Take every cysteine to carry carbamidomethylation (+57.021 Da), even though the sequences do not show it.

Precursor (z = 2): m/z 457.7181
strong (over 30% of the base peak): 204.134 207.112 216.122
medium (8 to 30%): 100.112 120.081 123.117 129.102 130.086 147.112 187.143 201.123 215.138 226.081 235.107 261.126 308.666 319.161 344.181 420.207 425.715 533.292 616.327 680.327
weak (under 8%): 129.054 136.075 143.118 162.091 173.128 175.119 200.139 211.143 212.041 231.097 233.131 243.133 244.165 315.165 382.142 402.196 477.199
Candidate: SFM[+15.9949]ITDGK (confidence 99%)
PTMs: oxidation on M3 | Elemental formula: C39H63N9O14S | Monoisotopic mass: 913.4215 Da | Mass error: +0.1 ppm | Share of listed intensity explained: 65% | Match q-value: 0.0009 | Precursor neutral mass: 913.422 Da
Annotation: 207.112 = a2+, 204.134 = y2+, 129.102 = y1-H2O+, 680.327 = y6+, 120.081 = imm. F, 319.161 = y3+, 420.207 = y4+, 616.327 = y6-CH4SO+, 215.138 = int(IT), 187.143 = int(IT-CO), 533.292 = y5+, 235.107 = b2+, 147.112 = y1+, 130.086 = y1-NH3+, 425.715 = p-CH4SO++, 261.126 = int(M[+15.9949]I), 233.131 = int(M[+15.9949]I-CO), 382.142 = b3+, 477.199 = int(M[+15.9949]ITD), 402.196 = y4-H2O+

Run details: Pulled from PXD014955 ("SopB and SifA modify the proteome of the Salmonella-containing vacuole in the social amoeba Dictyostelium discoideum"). The study covers Dictyostelium discoideum and Salmonella enterica subsp. enterica serovar Typhimurium str. 14028S. Enzyme used for proteolysis: trypsin. The instrument was Q Exactive, and the fragmentation method was HCD.